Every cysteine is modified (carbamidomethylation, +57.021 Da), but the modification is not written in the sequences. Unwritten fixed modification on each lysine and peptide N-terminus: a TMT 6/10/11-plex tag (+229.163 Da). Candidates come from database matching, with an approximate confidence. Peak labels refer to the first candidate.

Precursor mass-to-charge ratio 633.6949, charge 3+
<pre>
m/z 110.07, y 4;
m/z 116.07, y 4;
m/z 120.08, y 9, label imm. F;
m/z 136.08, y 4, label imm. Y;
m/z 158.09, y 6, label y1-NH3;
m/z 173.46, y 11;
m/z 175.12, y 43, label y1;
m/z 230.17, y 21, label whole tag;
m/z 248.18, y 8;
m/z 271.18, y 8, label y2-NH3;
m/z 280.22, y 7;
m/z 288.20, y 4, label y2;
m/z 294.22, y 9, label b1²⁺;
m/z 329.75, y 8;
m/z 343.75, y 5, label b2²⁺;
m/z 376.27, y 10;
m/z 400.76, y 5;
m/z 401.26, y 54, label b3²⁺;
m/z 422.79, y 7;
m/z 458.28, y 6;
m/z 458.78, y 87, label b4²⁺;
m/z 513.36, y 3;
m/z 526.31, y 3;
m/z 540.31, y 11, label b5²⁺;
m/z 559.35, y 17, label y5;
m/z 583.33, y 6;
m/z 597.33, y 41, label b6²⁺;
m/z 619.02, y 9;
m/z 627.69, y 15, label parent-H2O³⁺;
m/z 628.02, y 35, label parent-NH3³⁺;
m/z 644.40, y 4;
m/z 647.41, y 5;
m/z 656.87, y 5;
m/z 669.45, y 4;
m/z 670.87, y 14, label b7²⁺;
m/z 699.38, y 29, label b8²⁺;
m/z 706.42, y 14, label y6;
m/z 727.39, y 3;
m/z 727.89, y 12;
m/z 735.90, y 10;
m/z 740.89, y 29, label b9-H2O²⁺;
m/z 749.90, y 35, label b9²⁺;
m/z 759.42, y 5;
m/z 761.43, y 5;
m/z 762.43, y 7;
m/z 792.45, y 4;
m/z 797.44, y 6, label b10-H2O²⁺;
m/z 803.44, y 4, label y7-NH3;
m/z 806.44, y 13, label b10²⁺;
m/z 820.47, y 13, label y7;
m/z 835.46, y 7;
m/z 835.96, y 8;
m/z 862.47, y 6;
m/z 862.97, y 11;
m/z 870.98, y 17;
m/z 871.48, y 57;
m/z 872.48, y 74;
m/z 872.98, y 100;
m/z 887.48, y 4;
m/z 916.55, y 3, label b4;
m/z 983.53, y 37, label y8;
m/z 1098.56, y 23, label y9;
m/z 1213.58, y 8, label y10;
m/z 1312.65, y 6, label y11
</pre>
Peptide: KVDDYNFGTLLR
Match confidence: 0.99
Mods: only the fixed ones | Precursor error: -2.0 ppm | Share of listed intensity explained: 58% | Source protein: Protein PBDC1 homolog (CTHT_0018130, G0S2Q9) | Position in protein: 97-108 | Species: Chaetomium thermophilum | Residues whose order the peaks leave open: none

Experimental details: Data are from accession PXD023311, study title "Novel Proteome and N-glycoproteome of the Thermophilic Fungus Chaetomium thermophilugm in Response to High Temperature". Sample species: Thermochaetoides thermophila. Sample conditions: strain: CGMCC 3.17990; material: mycelium; medium: CCM medium; time: 3 days growth; temperature: 30, 50 and 55 °C mixed in one TMT set; fraction: 14. Proteins were subjected to digestion with trypsin. Acquisition details: instrument Q Exactive Plus, fragmentation HCD.